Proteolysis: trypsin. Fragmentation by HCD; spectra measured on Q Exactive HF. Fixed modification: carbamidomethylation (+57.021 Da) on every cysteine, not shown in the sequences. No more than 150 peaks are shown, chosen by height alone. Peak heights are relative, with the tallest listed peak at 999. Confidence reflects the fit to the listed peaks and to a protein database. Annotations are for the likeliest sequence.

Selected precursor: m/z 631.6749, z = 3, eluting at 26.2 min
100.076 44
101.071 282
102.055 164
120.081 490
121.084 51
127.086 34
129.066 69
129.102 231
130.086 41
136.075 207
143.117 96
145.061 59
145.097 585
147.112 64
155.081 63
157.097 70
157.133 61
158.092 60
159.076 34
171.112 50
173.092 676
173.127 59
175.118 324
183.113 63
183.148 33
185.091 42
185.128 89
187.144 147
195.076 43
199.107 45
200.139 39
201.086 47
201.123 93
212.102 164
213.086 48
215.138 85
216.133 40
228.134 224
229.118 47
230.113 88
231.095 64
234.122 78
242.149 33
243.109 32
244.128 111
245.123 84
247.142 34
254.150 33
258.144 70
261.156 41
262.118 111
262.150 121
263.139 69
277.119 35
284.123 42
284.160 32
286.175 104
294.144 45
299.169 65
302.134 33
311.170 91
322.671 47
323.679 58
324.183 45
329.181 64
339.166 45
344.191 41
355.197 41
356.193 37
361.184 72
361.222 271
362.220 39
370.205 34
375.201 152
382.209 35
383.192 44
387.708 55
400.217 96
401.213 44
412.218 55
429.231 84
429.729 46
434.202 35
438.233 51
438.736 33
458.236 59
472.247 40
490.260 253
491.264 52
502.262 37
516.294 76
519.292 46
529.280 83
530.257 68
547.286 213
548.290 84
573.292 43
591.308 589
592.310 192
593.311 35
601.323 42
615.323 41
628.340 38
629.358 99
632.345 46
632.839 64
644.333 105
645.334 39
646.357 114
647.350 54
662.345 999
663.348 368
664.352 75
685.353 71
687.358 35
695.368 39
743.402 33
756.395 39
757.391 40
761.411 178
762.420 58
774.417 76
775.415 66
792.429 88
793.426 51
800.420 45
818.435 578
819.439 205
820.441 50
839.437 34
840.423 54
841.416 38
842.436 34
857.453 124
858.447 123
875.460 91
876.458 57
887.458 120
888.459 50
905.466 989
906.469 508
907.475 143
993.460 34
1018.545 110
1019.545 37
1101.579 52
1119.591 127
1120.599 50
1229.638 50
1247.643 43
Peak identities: 101.071 = immonium Q, 102.055 = immonium E, 120.081 = immonium F, 121.084 = immonium F isotope, 129.102 = int(GV-CO), 143.117 = int(VA-CO), 145.061 = int(SG), 145.097 = a2, 155.081 = b2-H2O, 157.097 = int(GV), 157.133 = int(AL-CO), 158.092 = y1-NH3, 171.112 = int(VA), 173.092 = b2, 173.127 = int(LS-CO), 175.118 = y1, 183.113 = int(LS-H2O), 185.128 = int(AL), 187.144 = int(TL-CO), 200.139 = int(LN-CO), 201.123 = int(LS), 212.102 = int(QT-H2O), 213.086 = int(TE-H2O), 215.138 = int(TL), 228.134 = int(LN), 229.118 = int(EV), 230.113 = int(QT), 231.095 = int(TE), 234.122 = int(NF-CO), 244.128 = int(SGV), 245.123 = y2-NH3, 247.142 = int(FV), 258.144 = int(LSG), 262.118 = int(NF), 262.150 = y2, 284.123 = int(ATE-H2O), 286.175 = b3, 299.169 = int(ALN), 302.134 = int(ATE), 311.170 = int(VQT-H2O), 322.671 = y6-H2O++, 329.181 = int(VQT), 344.191 = y3-NH3, 361.184 = int(NFV), 361.222 = y3, 375.201 = int(LNF), 382.209 = b4-H2O, 383.192 = b4-NH3, 400.217 = b4, 472.247 = y4-H2O, 490.260 = y4, 491.264 = y4 isotope, 519.292 = a5, 529.280 = b5-H2O, 530.257 = b5-NH3, 547.286 = b5, 548.290 = b5 isotope, 573.292 = y5-H2O, 591.308 = y5, 592.310 = y5 isotope, 593.311 = y5 2nd isotope, 615.323 = y12-H2O++, 628.340 = b6-H2O, 644.333 = y6-H2O, 645.334 = y6-H2O isotope, 646.357 = b6, 662.345 = y6, 663.348 = y6 isotope, 664.352 = y6 2nd isotope, 743.402 = y7-H2O, 756.395 = b7-H2O, 757.391 = b7-NH3, 761.411 = y7, 762.420 = y7 isotope, 774.417 = b7, 775.415 = b7 isotope, 800.420 = y8-H2O, 818.435 = y8, 819.439 = y8 isotope, 820.441 = y8 2nd isotope, 857.453 = b8-H2O, 875.460 = b8, 876.458 = b8 isotope, 887.458 = y9-H2O, 888.459 = y9-H2O isotope, 905.466 = y9, 906.469 = y9 isotope, 907.475 = y9 2nd isotope, 1018.545 = y10, 1019.545 = y10 isotope, 1101.579 = y11-H2O, 1119.591 = y11, 1120.599 = y11 isotope, 1229.638 = y12-H2O
ID: TALNFVQTLSGVATEVSR
Confidence: 99%
PTMs: none
Monoisotopic mass: 1892.0003 Da
Precursor mass error: +1.3 ppm
Explained intensity: 82%
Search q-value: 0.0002
Order not fixed by the main ion series: T1-A2
Likely interfering peptide: QNLEPLFEQYINNLR (3+), giving 243.109 = b2, 356.193 = b3, 695.368 = b6, 792.429 = y6, 842.436 = b7